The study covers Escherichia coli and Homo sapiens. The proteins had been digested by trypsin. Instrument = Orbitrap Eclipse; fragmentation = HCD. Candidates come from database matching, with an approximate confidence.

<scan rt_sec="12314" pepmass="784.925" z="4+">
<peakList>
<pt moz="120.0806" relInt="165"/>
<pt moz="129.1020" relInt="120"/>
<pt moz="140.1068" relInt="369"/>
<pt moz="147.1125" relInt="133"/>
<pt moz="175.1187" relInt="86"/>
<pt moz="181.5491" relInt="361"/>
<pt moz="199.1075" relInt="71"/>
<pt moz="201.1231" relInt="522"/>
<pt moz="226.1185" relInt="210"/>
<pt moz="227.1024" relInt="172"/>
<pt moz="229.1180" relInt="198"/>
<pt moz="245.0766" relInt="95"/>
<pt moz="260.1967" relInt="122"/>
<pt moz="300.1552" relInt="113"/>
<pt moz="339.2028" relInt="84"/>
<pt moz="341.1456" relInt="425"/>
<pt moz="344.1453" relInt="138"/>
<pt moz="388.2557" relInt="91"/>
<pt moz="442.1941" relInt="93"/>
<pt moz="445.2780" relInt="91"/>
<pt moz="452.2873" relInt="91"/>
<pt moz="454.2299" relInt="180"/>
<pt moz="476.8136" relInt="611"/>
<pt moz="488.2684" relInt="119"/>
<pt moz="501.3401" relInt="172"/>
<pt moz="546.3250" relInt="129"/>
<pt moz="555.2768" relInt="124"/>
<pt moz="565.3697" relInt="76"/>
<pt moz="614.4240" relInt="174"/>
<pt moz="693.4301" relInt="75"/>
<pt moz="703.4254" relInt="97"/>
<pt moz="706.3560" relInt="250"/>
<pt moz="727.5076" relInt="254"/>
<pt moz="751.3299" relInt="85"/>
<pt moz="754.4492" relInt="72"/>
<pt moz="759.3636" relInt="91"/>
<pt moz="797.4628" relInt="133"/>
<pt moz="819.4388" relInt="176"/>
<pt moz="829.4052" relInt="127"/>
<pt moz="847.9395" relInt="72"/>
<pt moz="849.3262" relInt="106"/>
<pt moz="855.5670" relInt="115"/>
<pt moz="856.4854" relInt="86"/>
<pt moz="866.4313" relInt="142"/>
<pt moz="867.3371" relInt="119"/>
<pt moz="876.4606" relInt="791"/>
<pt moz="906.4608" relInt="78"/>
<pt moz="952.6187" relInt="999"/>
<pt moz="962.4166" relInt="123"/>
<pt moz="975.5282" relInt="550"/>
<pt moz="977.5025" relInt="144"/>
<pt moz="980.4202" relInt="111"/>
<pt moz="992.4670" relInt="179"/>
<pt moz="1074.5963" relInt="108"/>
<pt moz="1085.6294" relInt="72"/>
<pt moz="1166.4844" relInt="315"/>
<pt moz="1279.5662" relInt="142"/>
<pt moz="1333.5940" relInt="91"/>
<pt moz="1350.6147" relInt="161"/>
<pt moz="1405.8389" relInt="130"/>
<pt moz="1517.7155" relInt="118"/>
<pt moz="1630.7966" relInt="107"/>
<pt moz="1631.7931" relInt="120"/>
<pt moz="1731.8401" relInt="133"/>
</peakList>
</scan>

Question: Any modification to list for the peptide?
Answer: Yes. Modification(s): propionylation on K12.

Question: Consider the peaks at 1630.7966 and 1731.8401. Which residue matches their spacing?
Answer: Gap: 101.0435 | Match: threonine (T) | Residue mass: 101.0477

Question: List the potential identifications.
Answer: DLDELSRYPEDK[Propionyl]ITPENLPQILLQLK, 0.90

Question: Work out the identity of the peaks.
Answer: y1-H2O+ at 129.1020 | y1+ at 147.1125 | int(TP) at 199.1075 | a2+ at 201.1231 | int(PQ) at 226.1185 | int(PE) at 227.1024 | b2+ at 229.1180 | int(DE) at 245.0766 | y2+ at 260.1967 | int(DK[Propionyl]) at 300.1552 | int(LPQ) at 339.2028 | int(PEN) at 341.1456 | b3+ at 344.1453 | y3+ at 388.2557 | int(TPEN) at 442.1941 | int(LPQI) at 452.2873 | int(PENL) at 454.2299 | y8++ at 476.8136 | y4+ at 501.3401 | int(PQILL) at 565.3697 | y5+ at 614.4240 | int(PQILLQ) at 693.4301 | y12++ at 703.4254 | y6+ at 727.5076 | b12++ at 759.3636 | b7+ at 829.4052 | y7+ at 855.5670 | b14++ at 866.4313 | y8+ at 952.6187 | b8+ at 992.4670 | b11+ at 1333.5940 | y12+ at 1405.8389 | b12+ at 1517.7155 | b13+ at 1630.7966 | b13+ iso1 at 1631.7931 | b14+ at 1731.8401